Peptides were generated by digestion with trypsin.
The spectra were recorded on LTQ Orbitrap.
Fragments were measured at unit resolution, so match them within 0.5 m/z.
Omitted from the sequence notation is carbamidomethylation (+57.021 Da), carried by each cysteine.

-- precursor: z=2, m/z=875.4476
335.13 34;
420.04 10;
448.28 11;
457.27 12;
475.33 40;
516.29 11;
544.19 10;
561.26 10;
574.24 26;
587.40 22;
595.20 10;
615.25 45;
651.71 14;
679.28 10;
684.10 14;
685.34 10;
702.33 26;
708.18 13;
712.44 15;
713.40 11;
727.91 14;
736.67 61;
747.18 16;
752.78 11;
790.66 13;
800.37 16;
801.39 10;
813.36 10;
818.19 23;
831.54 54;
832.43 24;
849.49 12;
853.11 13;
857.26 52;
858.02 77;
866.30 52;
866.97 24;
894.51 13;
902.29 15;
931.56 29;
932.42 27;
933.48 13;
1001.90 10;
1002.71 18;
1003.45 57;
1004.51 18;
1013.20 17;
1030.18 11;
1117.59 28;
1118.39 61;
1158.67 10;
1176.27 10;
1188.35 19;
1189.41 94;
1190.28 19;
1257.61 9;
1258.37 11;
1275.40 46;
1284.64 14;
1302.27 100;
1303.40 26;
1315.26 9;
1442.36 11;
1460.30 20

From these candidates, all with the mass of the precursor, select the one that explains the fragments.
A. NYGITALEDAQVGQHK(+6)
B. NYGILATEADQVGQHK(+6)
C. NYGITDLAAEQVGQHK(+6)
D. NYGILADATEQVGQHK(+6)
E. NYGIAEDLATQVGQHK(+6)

Option: D; peptide: NYGILADATEQVGQHK(+6). Matched ions (b and y): 13 for A, 18 for B, 16 for C, 21 for D and 13 for E.

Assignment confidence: 0.99
Explained peaks:
y12: 1302.27
y11: 1189.41
y14++: 736.67
y10: 1118.39
y9: 1003.45
y7: 831.54
precursor-H2O++: 866.30
b12: 1275.40
b6-NH3: 615.25
y4: 475.33
b3: 335.13
y6: 702.33
y5: 574.24
y12 M+1: 1303.40
y7 M+1: 832.43
y11 M+1: 1190.28
y9 M+1: 1004.51
b8-H2O: 800.37
b7: 747.18
b9-NH3: 902.29
y12-H2O: 1284.64
y12++: 651.71
y4-H2O: 457.27
b4: 448.28
b11: 1176.27
a4: 420.04
y11++: 595.20
b5-NH3: 544.19
b8-H2O M+1: 801.39
y7-H2O: 813.36
b5: 561.26
b12-H2O: 1257.61